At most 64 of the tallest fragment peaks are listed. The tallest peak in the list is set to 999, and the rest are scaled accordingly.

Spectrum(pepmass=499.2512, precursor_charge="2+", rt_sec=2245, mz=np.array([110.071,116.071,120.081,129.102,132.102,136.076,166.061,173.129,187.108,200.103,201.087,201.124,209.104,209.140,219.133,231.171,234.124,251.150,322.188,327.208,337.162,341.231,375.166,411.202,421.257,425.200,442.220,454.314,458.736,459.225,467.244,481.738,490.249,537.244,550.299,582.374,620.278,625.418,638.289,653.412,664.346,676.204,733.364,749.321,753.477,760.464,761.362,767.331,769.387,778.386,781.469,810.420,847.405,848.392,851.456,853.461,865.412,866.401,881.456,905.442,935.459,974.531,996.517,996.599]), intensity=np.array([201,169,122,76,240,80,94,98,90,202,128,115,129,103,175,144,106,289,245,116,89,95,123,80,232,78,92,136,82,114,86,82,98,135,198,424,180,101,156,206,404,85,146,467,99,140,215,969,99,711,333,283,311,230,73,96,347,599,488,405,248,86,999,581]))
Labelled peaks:
y1: 132.102
y2: 231.171
b2: 209.104
b3: 337.162
b5: 537.244
b6: 638.289
b7: 767.331
b8: 866.401
b6-H2O: 620.278
b7-H2O: 749.321
b7-H2O²⁺: 375.166
b8-H2O: 848.392
precursor-H2O²⁺: 490.249
immonium H: 110.071
Top candidate: AHQAETEVL
Posterior probability: 99%
Alternatives: nothing close
Monoisotopic mass: 996.4876 Da | Precursor mass error: +0.2 ppm | Matched intensity: 27% | Bond coverage: 6 of 8 | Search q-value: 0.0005 | From protein: Nuclear mitotic apparatus protein 1 (NUMA1, Q14980) | Location: 777-785 | Precursor neutral mass: 996.488 Da
Apparently also in the isolation window: IHAVENNSL/2 at m/z 498.76, with y2 219.133, b2 251.150, b3 322.188, b4 421.257, b5 550.299, b6 664.346, b7 778.386, b8 865.412

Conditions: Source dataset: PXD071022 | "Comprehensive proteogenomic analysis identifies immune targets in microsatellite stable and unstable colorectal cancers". The analysed material came from Homo sapiens. Sample conditions: material: primary tumor tissue (colon); clinical group: colorectal adenocarcinoma; extract: HLA class I peptides (W6/32 immunoprecipitation). The peptides were not produced by a protease digestion step. The experiment used Orbitrap Ascend as its mass spectrometer.